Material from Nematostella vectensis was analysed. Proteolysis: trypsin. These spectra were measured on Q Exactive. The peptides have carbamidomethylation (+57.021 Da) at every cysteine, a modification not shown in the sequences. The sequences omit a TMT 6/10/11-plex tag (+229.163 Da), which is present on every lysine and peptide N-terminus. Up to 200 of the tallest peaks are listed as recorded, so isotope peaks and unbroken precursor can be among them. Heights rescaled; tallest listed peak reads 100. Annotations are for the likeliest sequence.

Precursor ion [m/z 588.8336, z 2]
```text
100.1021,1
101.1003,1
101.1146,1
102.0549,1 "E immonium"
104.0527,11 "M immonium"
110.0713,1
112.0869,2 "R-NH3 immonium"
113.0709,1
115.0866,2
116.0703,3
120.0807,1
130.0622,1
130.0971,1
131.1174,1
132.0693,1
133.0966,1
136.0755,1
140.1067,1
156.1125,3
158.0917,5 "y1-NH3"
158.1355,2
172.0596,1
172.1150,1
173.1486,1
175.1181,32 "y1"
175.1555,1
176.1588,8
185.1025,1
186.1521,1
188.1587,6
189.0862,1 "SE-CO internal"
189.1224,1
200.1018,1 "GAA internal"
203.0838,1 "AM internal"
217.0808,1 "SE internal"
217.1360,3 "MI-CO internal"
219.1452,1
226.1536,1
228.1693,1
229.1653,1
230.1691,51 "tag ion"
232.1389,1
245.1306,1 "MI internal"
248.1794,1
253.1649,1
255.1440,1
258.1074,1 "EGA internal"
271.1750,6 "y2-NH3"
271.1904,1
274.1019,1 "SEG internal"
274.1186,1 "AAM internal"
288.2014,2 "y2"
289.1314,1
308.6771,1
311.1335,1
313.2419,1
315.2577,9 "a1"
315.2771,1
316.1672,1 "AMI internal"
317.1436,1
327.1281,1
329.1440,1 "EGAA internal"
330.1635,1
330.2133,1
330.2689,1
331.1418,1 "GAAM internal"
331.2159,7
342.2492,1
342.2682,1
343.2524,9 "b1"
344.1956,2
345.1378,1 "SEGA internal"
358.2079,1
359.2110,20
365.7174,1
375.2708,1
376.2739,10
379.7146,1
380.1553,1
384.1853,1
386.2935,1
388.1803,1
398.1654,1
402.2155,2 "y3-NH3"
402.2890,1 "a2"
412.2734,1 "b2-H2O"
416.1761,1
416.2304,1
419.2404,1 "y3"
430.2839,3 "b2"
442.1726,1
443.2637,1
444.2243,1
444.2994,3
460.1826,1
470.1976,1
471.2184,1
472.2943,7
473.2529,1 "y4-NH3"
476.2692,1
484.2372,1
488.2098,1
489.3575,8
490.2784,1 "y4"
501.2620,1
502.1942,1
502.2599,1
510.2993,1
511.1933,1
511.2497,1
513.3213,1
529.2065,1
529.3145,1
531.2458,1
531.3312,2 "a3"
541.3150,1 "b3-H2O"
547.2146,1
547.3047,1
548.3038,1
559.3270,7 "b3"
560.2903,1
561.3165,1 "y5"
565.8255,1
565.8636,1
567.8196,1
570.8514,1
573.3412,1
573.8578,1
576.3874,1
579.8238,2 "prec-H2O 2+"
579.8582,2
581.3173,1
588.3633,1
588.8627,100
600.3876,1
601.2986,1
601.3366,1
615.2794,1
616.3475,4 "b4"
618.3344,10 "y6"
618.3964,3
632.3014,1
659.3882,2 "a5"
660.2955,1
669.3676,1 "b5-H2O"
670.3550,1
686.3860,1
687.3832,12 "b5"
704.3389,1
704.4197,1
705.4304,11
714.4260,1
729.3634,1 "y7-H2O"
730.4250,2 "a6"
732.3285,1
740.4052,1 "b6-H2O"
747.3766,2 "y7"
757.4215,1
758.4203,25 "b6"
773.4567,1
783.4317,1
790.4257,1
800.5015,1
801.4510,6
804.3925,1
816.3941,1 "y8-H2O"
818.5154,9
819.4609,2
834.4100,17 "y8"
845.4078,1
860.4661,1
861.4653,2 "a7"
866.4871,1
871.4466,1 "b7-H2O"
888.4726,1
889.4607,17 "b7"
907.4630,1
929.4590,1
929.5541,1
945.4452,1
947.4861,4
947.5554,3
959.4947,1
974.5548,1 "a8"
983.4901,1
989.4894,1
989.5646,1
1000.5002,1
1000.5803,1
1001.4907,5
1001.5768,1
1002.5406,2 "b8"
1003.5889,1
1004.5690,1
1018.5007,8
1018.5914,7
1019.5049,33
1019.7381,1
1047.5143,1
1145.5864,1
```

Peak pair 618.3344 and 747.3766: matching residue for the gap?
Gap of 129.0422 observed, consistent with residue mass 129.0426 for glutamate (E).

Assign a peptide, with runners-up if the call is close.
ISEGAAMIR 99%

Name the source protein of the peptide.
pyridoxal 5'-phosphate synthase (glutamine hydrolyzing) (NEMVEDRAFT_v1g194582, A7SXL5), residues 174 to 182.

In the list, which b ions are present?
b1, b2, b3, b4, b5, b6, b7 and b8.

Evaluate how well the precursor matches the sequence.
The m/z calculates to 588.8340, so the error is -0.8 ppm.